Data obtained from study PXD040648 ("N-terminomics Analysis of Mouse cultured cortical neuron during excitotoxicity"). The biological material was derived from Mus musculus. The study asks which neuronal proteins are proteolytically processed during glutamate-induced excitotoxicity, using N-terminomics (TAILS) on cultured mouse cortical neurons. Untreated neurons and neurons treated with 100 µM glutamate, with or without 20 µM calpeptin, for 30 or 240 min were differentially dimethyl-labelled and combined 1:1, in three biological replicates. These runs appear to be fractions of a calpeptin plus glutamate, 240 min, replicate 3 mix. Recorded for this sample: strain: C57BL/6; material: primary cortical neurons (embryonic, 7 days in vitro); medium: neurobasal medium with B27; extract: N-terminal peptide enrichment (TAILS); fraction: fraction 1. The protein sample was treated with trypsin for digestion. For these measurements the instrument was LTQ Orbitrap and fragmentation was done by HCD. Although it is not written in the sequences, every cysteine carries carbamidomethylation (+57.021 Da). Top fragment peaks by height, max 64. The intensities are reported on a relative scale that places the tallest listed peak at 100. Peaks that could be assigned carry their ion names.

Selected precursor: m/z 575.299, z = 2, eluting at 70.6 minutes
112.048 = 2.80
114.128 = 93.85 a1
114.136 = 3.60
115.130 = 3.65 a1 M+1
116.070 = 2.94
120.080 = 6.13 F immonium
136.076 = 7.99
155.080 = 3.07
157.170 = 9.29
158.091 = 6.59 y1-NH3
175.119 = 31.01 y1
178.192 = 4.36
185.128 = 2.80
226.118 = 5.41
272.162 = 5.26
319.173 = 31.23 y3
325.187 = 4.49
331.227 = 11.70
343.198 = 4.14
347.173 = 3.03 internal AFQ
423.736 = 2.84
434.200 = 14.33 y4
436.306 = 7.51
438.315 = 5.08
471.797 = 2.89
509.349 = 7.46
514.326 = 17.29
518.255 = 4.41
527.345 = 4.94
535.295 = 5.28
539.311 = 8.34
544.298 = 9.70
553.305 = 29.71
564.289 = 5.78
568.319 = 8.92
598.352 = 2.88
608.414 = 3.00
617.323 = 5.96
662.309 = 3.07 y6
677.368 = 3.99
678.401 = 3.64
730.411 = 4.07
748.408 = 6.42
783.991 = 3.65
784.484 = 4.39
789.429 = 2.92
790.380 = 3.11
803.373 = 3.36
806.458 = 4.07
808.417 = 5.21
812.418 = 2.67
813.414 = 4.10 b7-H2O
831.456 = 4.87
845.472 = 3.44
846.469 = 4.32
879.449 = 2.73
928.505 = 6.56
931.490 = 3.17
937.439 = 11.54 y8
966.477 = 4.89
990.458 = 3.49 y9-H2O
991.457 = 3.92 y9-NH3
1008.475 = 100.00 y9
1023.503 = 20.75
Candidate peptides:
1. (me2)-IAFQLDDGSR, probable, 90%
Molecular formula: C50H80N14O17; Protein: Tether containing UBX domain for GLUT4 (Aspscr1, Q8VBT9); Measured neutral mass: 1148.583 Da; Order taken from the database: F3-Q4, L5-D6, G8-S9